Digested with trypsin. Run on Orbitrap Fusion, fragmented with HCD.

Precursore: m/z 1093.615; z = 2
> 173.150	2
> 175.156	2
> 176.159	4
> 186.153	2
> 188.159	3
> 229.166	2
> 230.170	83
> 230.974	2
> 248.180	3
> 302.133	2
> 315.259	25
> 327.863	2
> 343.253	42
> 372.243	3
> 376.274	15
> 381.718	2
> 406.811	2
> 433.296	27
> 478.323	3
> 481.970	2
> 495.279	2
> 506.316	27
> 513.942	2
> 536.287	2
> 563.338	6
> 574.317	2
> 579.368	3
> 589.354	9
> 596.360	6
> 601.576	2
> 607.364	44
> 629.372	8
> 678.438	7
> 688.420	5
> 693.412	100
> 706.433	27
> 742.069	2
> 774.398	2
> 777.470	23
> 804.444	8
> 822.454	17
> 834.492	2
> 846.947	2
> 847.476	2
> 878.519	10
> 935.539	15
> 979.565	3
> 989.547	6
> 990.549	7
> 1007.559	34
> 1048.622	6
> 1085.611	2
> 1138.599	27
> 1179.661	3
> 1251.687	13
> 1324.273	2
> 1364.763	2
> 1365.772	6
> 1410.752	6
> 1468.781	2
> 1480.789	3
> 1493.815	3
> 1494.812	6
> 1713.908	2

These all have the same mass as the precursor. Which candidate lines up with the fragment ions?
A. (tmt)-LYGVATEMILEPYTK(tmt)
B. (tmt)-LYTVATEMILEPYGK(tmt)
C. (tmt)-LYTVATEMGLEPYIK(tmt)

B = (tmt)-LYTVATEMILEPYGK(tmt). The number of matched b and y ions is 6 for A, 20 for B and 12 for C.

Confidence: very high, 99%
Fragment matches: 230.170 is intact tag, 302.133 is int. ATE, 315.259 is a1, 343.253 is b1, 376.274 is y1, 433.296 is y2, 478.323 is a2, 506.316 is b2, 579.368 is a3, 589.354 is b3-H2O, 596.360 is y3, 607.364 is b3, 678.438 is a4, 688.420 is b4-H2O, 693.412 is y4, 706.433 is b4, 777.470 is b5, 804.444 is y5-H2O, 822.454 is y5, 878.519 is b6, 935.539 is y6, 979.565 is a7, 989.547 is b7-H2O, 990.549 is b7-H2O isotope, 1007.559 is b7, 1048.622 is y7, 1138.599 is b8, 1179.661 is y8, 1251.687 is b9, 1364.763 is b10, 1480.789 is y11, 1493.815 is b11